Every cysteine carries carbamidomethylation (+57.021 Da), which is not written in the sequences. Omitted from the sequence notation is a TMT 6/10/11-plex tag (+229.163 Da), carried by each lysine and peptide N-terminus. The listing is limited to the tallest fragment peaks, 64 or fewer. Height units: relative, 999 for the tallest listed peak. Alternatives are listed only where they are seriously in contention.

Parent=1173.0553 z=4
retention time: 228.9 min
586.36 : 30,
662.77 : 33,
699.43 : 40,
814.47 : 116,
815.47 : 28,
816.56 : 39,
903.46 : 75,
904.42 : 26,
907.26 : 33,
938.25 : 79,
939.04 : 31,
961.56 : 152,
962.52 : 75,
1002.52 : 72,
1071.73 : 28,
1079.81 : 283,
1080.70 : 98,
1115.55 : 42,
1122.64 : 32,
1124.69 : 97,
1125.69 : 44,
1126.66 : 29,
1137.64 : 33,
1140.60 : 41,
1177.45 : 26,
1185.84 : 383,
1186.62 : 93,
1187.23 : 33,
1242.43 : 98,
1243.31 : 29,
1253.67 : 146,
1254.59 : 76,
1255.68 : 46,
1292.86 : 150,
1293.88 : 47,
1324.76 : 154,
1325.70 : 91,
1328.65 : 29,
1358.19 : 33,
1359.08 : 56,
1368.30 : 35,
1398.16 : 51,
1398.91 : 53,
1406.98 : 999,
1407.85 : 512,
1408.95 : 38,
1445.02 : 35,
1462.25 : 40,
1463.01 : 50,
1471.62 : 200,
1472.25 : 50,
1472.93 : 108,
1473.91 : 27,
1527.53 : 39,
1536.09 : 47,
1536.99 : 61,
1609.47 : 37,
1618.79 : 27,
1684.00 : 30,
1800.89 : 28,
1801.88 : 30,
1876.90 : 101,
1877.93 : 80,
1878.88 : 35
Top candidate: LNEIDFYEAFM(+15.99)EEPMTIPDKPN(+0.98)SEEEIVSFVEEHR - 0.55 or LNEIDFYEAFM(+15.99)EEPMTIPDKPNSEEEIVSFVEEHR with an M+1 precursor - 0.25 or anything else - 0.20
Deamidation and a 13C precursor both add about 1 Da.
Matched peaks for the leading candidate: y22(2+) 1406.98 | y18(2+) 1185.84 | y23(2+) or b10 1471.62 | b9 1324.76 | b6 961.56 | y30(3+) 1292.86 | b8 1253.67 | b5 814.47 | b13 1876.90 | y19(2+) 1242.43 | b7 1124.69 | b9 iso1 1325.70 | b13 iso1 1877.93 | b8 iso1 1254.59 | y7 903.46 | b6 iso1 962.52 | y8 1002.52 | b7 iso1 1125.69 | y9 1115.55 | b4 699.43 | y6 816.56 | y17(2+) 1137.64 | b3 586.36 | b5 iso1 815.47 | b11 1618.79 | y7 iso1 904.42

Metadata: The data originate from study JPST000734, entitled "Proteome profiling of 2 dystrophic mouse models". Derived from Mus musculus. Proteome profiling of tibialis anterior muscle from wild-type C57BL/6 mice and two dystrophin-deficient Duchenne muscular dystrophy models (mdx and mdx52) at three ages, with three mice per group. Each age was analysed as one TMT10 set containing all three genotypes, then fractionated by peptide isoelectric focusing. Conditions of this sample: strain: C57BL/6 background; material: tibialis anterior muscle; health: mixed: healthy and Duchenne muscular dystrophy models; time: 16 weeks of age; multiplexed genotypes: wild type, mdx, mdx52 (3 mice each). The digesting enzyme was trypsin. Note that the data were acquired on Q Exactive with CID fragmentation. MS2 resolution: low (0.5 m/z tolerance).